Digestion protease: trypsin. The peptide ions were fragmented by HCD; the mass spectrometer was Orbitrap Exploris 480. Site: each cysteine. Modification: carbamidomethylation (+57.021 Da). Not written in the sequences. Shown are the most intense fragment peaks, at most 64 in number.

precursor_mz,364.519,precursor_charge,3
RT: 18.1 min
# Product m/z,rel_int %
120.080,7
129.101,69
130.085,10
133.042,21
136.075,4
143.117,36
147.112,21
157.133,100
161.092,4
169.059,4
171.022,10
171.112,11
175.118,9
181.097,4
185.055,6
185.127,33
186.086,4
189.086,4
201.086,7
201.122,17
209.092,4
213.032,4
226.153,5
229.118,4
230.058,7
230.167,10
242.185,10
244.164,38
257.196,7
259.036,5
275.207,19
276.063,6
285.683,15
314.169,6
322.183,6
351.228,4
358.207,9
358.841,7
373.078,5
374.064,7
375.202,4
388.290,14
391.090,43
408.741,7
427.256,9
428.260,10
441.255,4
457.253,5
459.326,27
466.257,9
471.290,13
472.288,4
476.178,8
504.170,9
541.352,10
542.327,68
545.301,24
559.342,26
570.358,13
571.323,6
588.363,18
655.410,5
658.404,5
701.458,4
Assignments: y1 at 147.11 | y2 at 275.21 | y3 at 388.29 | y4 at 459.33 | y4^2 at 230.17 | y5 at 588.36 | y6 at 701.46 | y6^2 at 351.23 | y7^2 at 408.74 | y8^2 at 466.26 | b2 at 276.06 | b3 at 391.09 | b4 at 504.17 | y1-18 at 129.10 | y1-17 at 130.09 | y2-18 at 257.20 | y5-18 at 570.36 | y5-18^2 at 285.68 | y8-18^2 at 457.25 | b3-18 at 373.08 | a1 at 133.04 | a4 at 476.18 | p-17^3 at 358.84 | internal LEA at 314.17 | internal LEAL at 427.26
Top hit: CDDLEALKK
Estimated probability: 0.99
Other candidates: none
Elemental formula: C45H78N12O17S; Explained intensity: 40%; Protein's organism: Homo sapiens; Order not fixed by the main ion series: none